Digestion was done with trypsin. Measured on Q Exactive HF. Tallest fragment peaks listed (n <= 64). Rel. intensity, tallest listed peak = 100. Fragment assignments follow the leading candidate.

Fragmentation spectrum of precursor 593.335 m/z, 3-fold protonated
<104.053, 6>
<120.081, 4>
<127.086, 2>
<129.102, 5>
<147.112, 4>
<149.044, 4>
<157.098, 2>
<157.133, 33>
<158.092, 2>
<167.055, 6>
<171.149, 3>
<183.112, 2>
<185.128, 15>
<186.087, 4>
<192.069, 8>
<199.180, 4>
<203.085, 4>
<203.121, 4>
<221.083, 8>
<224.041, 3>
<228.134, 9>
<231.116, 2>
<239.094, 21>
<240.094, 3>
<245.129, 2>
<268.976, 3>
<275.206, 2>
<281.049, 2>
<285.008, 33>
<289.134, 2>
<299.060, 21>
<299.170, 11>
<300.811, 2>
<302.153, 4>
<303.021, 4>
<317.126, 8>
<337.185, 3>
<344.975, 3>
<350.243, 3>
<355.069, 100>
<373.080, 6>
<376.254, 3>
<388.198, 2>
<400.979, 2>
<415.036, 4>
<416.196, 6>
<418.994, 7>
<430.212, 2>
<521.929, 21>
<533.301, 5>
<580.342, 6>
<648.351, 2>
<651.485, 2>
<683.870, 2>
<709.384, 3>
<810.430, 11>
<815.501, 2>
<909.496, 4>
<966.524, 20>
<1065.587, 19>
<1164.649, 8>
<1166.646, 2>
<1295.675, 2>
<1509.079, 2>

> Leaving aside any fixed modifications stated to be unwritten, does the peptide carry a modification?
Nope.

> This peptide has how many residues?
The peptide is 17 residues long.

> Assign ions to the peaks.
mz,ion
147.112,y1
275.206,y2
376.254,y3
580.342,y5
709.384,y6
810.430,y7
909.496,y8
966.524,y9
1065.587,y10
533.301,y10^2
1164.649,y11
648.351,y12^2
683.870,y13^2
185.128,b2
129.102,y1-18
157.133,a2
299.170,internal LNA
302.153,internal AMV
317.126,internal NAM
416.196,internal NAMV
430.212,internal LNAM
104.053,immonium M
120.081,immonium F

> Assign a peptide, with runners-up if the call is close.
ALLNAMVVGVTEGFTKK
Certainty: 99%
Other candidates: nothing close

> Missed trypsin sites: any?
The sequence shows 1: after K16.